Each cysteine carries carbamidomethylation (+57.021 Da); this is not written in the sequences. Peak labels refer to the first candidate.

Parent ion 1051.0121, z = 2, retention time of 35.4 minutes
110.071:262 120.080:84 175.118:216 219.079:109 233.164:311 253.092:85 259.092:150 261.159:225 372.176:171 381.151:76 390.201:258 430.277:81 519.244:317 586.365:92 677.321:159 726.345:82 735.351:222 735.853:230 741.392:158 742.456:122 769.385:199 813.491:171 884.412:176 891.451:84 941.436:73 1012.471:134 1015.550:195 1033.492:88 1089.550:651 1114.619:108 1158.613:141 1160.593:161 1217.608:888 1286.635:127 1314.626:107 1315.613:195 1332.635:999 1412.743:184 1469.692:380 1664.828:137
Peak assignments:
110.07,imm. H
120.08,imm. F
175.12,y1+
233.16,a2+
253.09,int. HN(+0.98)
259.09,int. EE
261.16,b2+
372.18,int. IEE
381.15,int. HN(+0.98)GA
390.20,b3+
519.24,b4+
677.32,y6+
726.35,y14-H2O++
735.35,y14++
735.85,y14++ isotope
741.39,a6+
769.39,b6+
884.41,b7+
891.45,y8+
941.44,b8+
1012.47,b9+
1089.55,y10+
1160.59,y11+
1217.61,y12+
1314.63,y13-H2O+
1315.61,y13-NH3+
1332.64,y13+
1469.69,y14+
Possible sequences:
* FIEELHN(+0.98)GAPTTITNTGER (0.99)
Precursor error: -1.3 ppm
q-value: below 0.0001
Protein match: Uncharacterized protein (CUB97_09345, A0A2M8MB78)
Position in protein: 504-522
Organism: Prevotella intermedia
Residues the ladder does not order: F1-I2, P10-T11, T12-I13, T14-E18

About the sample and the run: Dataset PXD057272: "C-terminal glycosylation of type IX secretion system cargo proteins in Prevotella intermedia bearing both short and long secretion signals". Sample from Prevotella intermedia ATCC 25611 = DSM 20706. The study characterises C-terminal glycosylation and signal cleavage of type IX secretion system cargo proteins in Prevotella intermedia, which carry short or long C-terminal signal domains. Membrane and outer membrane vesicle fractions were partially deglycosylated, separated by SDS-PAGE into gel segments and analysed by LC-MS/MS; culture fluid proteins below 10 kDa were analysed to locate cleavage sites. Experimental condition: strain: ATCC 25611; medium: brain-heart infusion and tryptic soy broth with hemin, vitamin K and cysteine; time: 24 h growth. Digestion of the proteins employed trypsin. The data come from Orbitrap Fusion Lumos.